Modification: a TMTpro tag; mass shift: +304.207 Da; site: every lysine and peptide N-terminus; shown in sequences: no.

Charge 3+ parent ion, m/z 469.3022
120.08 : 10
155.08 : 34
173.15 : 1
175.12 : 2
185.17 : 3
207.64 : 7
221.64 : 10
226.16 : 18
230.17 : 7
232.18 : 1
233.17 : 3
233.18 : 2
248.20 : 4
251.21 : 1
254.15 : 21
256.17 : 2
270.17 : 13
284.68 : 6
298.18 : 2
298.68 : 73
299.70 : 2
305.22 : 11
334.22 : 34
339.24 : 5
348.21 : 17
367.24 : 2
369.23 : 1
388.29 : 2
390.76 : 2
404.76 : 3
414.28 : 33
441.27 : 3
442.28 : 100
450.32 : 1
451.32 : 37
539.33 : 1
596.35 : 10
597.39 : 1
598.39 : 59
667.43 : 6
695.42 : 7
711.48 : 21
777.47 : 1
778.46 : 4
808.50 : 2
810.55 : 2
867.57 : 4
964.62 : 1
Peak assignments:
- y1+, 451.32
- y2+, 598.39
- y2++, 299.70
- y3+, 711.48
- y4+, 810.55
- y5+, 867.57
- y6+, 964.62
- b1+, 442.28
- b1++, 221.64
- b2+, 539.33
- b2++, 270.17
- b3+, 596.35
- b3++, 298.68
- b4+, 695.42
- b4++, 348.21
- b5+, 808.50
- b5++, 404.76
- a1+, 414.28
- a4+, 667.43
- int PG, 155.08
- int PGV, 254.15
- int PGVI, 367.24
- Imm-F, 120.08
- cleaved tag, 305.22
Sequences that fit:
1. HPGVIFK, 0.99
Calculated monoisotopic mass: 1404.8739 Da
Bond coverage: 6 of 6
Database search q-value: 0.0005
Precursor neutral mass: 1404.885 Da
Order not shown by the fragments: none

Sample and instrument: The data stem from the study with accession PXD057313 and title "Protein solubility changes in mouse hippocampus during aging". The biological material was derived from Mus musculus. The sample: run type: fraction series; material: hippocampus; fraction: 20. The protein sample was treated with trypsin for digestion. MS2 spectra: HCD, acquired on Orbitrap Exploris 480.